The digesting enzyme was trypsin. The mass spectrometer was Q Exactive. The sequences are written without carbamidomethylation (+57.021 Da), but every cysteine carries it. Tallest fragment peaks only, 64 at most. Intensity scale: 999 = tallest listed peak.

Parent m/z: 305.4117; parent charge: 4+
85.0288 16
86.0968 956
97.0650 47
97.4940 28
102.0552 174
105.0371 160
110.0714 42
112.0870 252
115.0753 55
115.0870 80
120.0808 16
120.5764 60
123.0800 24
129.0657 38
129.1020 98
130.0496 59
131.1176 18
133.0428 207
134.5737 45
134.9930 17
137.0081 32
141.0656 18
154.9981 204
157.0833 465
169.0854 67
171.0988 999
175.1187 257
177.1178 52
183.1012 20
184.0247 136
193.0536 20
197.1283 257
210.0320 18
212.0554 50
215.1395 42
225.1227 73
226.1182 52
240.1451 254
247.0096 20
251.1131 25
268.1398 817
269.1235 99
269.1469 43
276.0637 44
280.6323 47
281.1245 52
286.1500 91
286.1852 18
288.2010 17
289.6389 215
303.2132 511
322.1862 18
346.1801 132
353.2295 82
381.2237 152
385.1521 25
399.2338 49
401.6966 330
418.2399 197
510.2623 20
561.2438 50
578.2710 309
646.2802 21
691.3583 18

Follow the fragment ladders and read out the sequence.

From precursor m/z 305.4117 and charge 4+, the neutral mass comes to 1217.618 Da.

We read the y series from the C-terminus, starting from water plus a proton (19.018):
y1 175.1187: +156.1009 = R
y2 303.2132: +128.0945 = K
y3 418.2399: +115.0267 = D
y4 578.2710: +160.0311 = C(+57.02)
y5 691.3583: +113.0873 = L/I
MH+ minus the last y ion: 527.27 = residues left unassigned

Here is the b series, read from the N-terminus and starting from a proton (1.007):
b2 286.1500: +285.1427 = a gap that may be E + R, or V + W (this step gives no order)
b3 399.2338: +113.0838 = L/I

The complement of y 691.3583 lies 129.04 from b 399.2338: E

The steps fix <285.1427>LELCDKR, where a mass stands for residues that they leave open. L stands for leucine or isoleucine, which have the same mass.

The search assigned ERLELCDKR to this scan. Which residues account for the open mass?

- ER: calculated 285.144, observed 285.1427
Its calculated mass is 1217.619 Da, and the precursor gives 1217.618.

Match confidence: 99%
Ion assignments: {"immonium L/I": 86.0968, "a1": 102.0552, "immonium R-NH3": 112.0870, "immonium C(cam)": 133.0428, "b2-H2O^2": 134.5737, "y1": 175.1187, "b2-H2O": 268.1398, "b2-NH3": 269.1235, "internal CD": 276.0637, "y4-H2O^2": 280.6323, "y4-NH3^2": 281.1245, "b2": 286.1500, "y2-NH3": 286.1852, "y4^2": 289.6389, "y2": 303.2132, "y5^2": 346.1801, "b3-H2O": 381.2237, "b3": 399.2338, "y6-H2O^2": 401.6966, "y3": 418.2399, "b4-H2O": 510.2623, "y4-NH3": 561.2438, "y4": 578.2710, "y5": 691.3583}